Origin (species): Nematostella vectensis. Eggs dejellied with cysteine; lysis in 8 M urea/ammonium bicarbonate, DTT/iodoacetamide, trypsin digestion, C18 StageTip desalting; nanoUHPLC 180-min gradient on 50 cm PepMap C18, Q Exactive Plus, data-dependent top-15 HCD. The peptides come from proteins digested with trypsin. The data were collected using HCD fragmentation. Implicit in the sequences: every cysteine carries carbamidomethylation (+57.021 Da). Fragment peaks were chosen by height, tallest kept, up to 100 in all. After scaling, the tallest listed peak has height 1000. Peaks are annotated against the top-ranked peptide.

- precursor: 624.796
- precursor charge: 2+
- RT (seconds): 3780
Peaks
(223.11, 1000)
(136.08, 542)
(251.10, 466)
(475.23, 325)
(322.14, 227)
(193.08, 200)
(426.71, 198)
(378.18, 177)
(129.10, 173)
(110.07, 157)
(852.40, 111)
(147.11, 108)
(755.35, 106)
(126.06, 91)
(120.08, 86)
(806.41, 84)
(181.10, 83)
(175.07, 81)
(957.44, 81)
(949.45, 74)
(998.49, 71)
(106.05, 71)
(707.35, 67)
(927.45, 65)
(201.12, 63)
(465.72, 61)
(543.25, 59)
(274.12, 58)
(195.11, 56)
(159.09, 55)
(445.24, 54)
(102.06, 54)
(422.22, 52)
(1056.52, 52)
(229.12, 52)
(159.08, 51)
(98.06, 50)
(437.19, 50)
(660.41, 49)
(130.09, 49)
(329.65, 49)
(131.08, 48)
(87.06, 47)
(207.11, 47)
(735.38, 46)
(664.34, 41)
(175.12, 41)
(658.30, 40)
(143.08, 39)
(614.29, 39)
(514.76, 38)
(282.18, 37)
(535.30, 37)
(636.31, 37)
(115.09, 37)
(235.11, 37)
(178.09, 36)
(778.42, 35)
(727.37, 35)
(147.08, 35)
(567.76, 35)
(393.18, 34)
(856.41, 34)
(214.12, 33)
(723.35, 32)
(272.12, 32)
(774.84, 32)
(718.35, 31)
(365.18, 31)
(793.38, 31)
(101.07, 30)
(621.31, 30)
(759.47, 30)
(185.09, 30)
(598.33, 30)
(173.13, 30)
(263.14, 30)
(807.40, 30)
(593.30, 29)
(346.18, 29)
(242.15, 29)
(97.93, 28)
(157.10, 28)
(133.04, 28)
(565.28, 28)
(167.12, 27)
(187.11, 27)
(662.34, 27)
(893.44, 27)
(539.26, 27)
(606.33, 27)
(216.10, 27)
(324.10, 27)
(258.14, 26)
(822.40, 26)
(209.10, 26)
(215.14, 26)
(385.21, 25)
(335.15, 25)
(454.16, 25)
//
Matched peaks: y1 +S = 106.05; y2 +S = 193.08; y5 +HNV = 543.25; y6 +A = 614.29; y7 +I = 727.37; y8 +E = 856.41; y9 +A = 927.45; y10 +A = 998.49; b2 +SY = 251.10; b3 +A = 322.14; b4 +A = 393.18; b9 = 957.44; b10 +V = 1056.52; y2-18 = 175.07; a2 = 223.11; a4 = 365.18; internal AA-28 = 115.09; internal AA = 143.08; internal VS = 187.11; internal YA-28 = 207.11; internal AH = 209.10; internal NV = 214.12; internal YA = 235.11; internal AAE = 272.12; internal AAEI = 385.21; internal AHNV = 422.22; imm N = 87.06; imm E = 102.06; imm H = 110.07; imm Y = 136.08
Hits: {"SYAAEIAHNVSS": 0.99}
Modifications: none | Molecular formula: C53H81N15O20 | Calculated mass: 1247.5782 Da | Explained intensity: 50% | From protein: 60S ribosomal protein L32 (NEMVEDRAFT_v1g240738, A7RU93) | Location: 92-103 | Taxon: Nematostella vectensis | Order taken from the database: S1-Y2, H8-N9